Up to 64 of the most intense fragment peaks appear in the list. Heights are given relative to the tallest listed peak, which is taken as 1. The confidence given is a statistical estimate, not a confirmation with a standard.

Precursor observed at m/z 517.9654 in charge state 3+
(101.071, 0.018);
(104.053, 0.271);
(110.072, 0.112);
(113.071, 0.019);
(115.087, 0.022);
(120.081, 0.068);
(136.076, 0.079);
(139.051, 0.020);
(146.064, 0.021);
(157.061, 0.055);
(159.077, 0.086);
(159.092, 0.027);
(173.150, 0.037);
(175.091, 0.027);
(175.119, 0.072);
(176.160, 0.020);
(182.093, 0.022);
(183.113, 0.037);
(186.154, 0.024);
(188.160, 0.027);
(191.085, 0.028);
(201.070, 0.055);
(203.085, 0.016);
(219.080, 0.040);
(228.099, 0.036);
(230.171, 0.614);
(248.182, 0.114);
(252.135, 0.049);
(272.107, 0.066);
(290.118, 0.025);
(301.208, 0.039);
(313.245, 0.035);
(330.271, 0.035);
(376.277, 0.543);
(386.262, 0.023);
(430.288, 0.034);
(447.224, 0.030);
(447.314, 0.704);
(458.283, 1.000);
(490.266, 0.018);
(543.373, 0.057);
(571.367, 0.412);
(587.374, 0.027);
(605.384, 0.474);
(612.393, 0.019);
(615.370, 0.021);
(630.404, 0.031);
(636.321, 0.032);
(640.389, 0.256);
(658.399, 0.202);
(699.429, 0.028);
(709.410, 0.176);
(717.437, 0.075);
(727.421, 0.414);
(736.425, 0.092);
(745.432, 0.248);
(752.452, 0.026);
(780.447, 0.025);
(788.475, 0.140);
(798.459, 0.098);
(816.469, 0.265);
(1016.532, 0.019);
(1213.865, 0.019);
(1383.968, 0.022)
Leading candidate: [+229.1629]-K[+100.0160]LSSAMSAAK[+229.1629], 0.90
Modifications: a TMT 6/10/11-plex tag on the N-terminus, succinylation on K1 and a TMT 6/10/11-plex tag on K10
Chemical formula: C61[13C]8H120N14[15N]2O21S
Matched intensity: 82%
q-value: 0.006
Measured neutral mass: 1550.874 Da
Order not shown by the fragments: S7-A8
Fragment matches: imm. M 104.053 | internal SA 159.077 | internal AM-CO 175.091 | internal MS-CO 191.085 | internal MS-H2O 201.070 | internal AM 203.085 | internal MS 219.080 | whole tag 230.171 | internal SAM-H2O 272.107 | internal SAM 290.118 | y1 376.277 | a1 430.288 | y2 447.314 | b1 458.283 | a2 543.373 | b2 571.367 | y4-H2O 587.374 | y4 605.384 | a3 630.404 | b3-H2O 640.389 | b3 658.399 | a4 717.437 | b4-H2O 727.421 | y5 736.425 | b4 745.432 | a5 788.475 | b5-H2O 798.459 | b5 816.469 | b7-H2O 1016.532

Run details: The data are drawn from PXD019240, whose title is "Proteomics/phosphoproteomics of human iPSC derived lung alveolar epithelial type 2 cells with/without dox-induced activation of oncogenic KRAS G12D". Sample species: Homo sapiens. Experimental condition: strain: iPSC line with NKX2-1 GFP and SFTPC tdTomato reporters; material: iPSC-derived alveolar epithelial type 2 cells; genotype: doxycycline-inducible KRAS G12D in AAVS1; extract: whole proteome; tmt mix: doxycycline vs vehicle. Peptides were generated by digestion with trypsin. The instrument used was Q Exactive HF-X. Fragments with a clear isotope pattern were recalculated as singly charged ions.